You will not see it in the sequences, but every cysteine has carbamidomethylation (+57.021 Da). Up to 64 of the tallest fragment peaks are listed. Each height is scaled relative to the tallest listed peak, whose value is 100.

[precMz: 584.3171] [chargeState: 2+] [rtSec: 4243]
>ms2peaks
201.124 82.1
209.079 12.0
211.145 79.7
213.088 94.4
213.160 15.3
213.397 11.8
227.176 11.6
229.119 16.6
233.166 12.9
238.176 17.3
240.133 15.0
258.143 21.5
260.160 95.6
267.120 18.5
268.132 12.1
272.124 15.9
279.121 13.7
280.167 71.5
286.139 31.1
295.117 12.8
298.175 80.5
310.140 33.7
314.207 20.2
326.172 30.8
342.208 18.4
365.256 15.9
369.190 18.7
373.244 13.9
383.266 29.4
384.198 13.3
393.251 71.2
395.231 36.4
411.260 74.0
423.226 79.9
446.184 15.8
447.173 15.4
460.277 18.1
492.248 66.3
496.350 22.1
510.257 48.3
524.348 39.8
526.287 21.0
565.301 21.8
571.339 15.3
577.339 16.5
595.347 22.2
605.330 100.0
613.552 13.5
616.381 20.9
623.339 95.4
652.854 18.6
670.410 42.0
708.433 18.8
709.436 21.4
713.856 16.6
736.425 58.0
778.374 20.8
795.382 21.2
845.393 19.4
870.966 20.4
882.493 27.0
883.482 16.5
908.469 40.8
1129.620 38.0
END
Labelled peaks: 260.160 (y2 +IQ), 373.244 (y3 +L), 460.277 (y4 +S), 670.410 (y6 +PL), 882.493 (y8 +PD), 286.139 (b3 +GDI), 795.382 (b8), 908.469 (b9 +L), 268.132 (b3-H2O), 258.143 (a3)
Ranking:
#1 GDIPDPLSLIQ (high, 99%)
Mods: none; Chemical formula: C52H86N12O18; Calculated mass: 1166.6183 Da; Error: +1.1 ppm; Share of listed intensity explained: 15%; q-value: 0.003

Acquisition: In terms of species, the sample is from Galleria mellonella. The sample: material: saliva; time: larva; medium: beeswax. Proteins were cut into peptides with trypsin. Acquisition instrument: Q Exactive HF.